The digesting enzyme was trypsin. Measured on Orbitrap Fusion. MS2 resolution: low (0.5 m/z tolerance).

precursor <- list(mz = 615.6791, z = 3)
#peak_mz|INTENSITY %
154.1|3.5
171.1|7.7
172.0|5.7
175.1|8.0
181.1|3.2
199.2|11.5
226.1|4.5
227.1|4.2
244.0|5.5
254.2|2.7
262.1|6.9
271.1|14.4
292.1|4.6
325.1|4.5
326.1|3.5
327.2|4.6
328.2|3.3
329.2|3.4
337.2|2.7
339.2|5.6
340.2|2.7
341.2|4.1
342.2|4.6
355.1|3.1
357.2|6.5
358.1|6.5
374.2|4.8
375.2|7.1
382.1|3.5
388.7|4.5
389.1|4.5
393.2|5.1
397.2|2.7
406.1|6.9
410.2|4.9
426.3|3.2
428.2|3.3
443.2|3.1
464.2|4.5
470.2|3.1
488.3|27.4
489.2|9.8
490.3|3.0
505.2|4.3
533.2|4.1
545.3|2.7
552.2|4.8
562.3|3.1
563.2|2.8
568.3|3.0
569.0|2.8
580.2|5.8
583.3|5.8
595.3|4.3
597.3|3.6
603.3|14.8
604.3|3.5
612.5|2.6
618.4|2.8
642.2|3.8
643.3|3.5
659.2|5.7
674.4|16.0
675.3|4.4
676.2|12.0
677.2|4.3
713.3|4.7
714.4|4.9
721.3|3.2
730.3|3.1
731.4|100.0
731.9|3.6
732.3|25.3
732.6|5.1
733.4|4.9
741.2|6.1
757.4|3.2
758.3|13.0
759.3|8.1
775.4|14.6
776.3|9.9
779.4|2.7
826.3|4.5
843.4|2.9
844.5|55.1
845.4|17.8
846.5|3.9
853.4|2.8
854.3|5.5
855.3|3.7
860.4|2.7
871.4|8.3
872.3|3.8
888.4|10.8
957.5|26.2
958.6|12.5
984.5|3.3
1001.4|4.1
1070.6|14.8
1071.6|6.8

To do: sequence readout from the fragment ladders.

The precursor m/z of 615.6791 at charge 3+ translates to a neutral mass of 1844.015 Da.

y ladder (C-terminus first), start = water + proton (19.018):
y1 175.1: +156.1 = R
y2 262.1: +87.0 = S
y3 375.2: +113.1 = L/I
y4 488.3: +113.1 = L/I
y5 603.3: +115.0 = D
y6 674.4: +71.1 = A
y7 731.4: +57.0 = G
y8 844.5: +113.1 = L/I
y9 957.5: +113.0 = L/I
y10 1070.6: +113.1 = L/I
Step from the final y ion to the whole peptide (MH+): 774.4 = a stretch that the mass alone does not identify

b series, read from the N-terminus, starting from a proton (1.007):
b? 271.1: +270.1 = a mass that would fit N + R
b? 562.3: +291.2 = a mass that would fit C(+57.02) + M, or K/Q + Y
b? 676.2: +113.9 = N
b? 775.4: +99.2 = V
b? 888.4: +113.0 = L/I

That gives [270.1][291.2]NVLLLGADLLSR; these steps do not settle the rest. Each L may be isoleucine.

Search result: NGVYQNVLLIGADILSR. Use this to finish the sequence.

The gap of 270.1 is NGV, calculated 270.133.
The gap of 291.2 is YQ, calculated 291.122.
Total: 1844.016 Da calculated, 1844.015 Da from the precursor.

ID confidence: 99%
Ions assigned: y1 = 175.1, y2 = 262.1, b3 = 271.1, y3 = 375.2, y4 = 488.3, y4+i = 489.2, b5 = 562.3, y5 = 603.3, y5+i = 604.3, b6-NH3 = 659.2, y6 = 674.4, y6+i = 675.3, b6 = 676.2, b6+i = 677.2, y7-H2O = 713.3, y7-NH3 = 714.4, y7 = 731.4, b7-NH3 = 758.3, b7-NH3+i = 759.3, b7 = 775.4, y8 = 844.5, y8+i = 845.4, b8-NH3 = 871.4, b8-NH3+i = 872.3, b8 = 888.4, y9 = 957.5, y9+i = 958.6, y10 = 1070.6, y10+i = 1071.6